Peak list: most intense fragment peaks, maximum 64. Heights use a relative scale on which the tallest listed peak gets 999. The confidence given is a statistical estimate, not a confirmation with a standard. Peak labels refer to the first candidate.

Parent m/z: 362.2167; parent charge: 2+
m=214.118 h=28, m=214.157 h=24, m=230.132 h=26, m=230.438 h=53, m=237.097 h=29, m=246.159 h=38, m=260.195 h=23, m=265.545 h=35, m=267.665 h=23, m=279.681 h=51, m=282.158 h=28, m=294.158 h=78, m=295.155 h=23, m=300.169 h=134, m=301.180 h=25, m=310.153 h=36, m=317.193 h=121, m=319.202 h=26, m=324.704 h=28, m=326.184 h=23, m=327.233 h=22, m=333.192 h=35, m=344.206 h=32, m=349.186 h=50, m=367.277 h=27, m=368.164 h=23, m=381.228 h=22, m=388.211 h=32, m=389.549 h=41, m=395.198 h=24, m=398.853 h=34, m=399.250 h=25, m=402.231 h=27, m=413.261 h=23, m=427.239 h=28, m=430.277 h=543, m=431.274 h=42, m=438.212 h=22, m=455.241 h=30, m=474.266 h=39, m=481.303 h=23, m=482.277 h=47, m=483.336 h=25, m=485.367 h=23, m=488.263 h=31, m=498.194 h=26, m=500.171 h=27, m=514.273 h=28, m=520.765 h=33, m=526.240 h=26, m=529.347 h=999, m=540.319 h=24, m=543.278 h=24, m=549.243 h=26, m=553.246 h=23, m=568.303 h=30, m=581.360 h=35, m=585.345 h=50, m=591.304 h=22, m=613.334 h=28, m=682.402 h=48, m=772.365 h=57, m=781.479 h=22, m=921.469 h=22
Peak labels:
246.159 y2
294.158 b3
300.169 y3-NH3
317.193 y3
430.277 y4
529.347 y5
Proposed peptide: GHVIAAR - probable
Formula: C31H54N12O8; Monoisotopic mass: 722.4188 Da; Precursor mass error: +0.1 ppm; Bonds covered: 4 of 6; Measured neutral mass: 722.419 Da; Order not fixed by the main ion series: G1-H2, A6-R7

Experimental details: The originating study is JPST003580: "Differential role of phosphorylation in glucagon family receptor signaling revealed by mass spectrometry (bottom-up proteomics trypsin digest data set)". Sample origin: Homo sapiens. Sample conditions: strain: FreeStyle 293-F; material: cells; treatment: glucagon (1-29); dose: 1 µM; time: 10 min. The digestion used trypsin.